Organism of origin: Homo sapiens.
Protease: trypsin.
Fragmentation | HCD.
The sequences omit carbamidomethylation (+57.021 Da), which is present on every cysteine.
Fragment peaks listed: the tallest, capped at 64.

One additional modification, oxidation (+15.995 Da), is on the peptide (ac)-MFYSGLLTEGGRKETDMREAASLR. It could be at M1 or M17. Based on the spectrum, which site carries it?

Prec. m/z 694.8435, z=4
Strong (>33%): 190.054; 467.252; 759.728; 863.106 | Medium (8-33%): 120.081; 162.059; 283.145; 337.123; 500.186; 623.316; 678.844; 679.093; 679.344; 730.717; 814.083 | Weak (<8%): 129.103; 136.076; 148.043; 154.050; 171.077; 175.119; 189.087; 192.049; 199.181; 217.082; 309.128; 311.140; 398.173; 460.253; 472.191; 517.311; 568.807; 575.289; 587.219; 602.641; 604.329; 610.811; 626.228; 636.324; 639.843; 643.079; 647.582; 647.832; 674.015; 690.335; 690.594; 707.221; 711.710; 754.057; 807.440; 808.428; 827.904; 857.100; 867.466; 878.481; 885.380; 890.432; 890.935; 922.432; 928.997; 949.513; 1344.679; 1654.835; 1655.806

M1 is the modified position, so the peptide reads (ac)-M(ox)FYSGLLTEGGRKETDMREAASLR. The site that agrees with b1 at 190.054, y8^2 at 467.252 and y23^3 at 863.106 is M1 and not M17.

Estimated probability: 0.99
Labelled peaks: {"imm(F)": 120.081, "imm(Y)": 136.076, "a1": 162.059, "y1": 175.119, "internal TD-CO": 189.087, "b1": 190.054, "internal TD": 217.082, "internal FY-CO": 283.145, "a2": 309.128, "internal FY": 311.140, "b2": 337.123, "internal FYS": 398.173, "y8^2": 467.252, "a3": 472.191, "b3": 500.186, "y5": 517.311, "y10^2": 575.289, "b4": 587.219, "y16^3": 602.641, "y22^4": 610.811, "b5-H2O": 626.228, "y17^3": 636.324, "y23^4": 647.582, "y23^4+i": 647.832, "y18^3": 674.015, "prec-CH4SO^4": 678.844, "prec-CH4SO^4+i": 679.093, "prec-CH4SO^4+2i": 679.344, "prec-H2O^4": 690.335, "y19^3": 711.710, "y20^3": 730.717, "y21^3": 759.728, "y22^3": 814.083, "y23^3": 863.106, "b16^2": 922.432}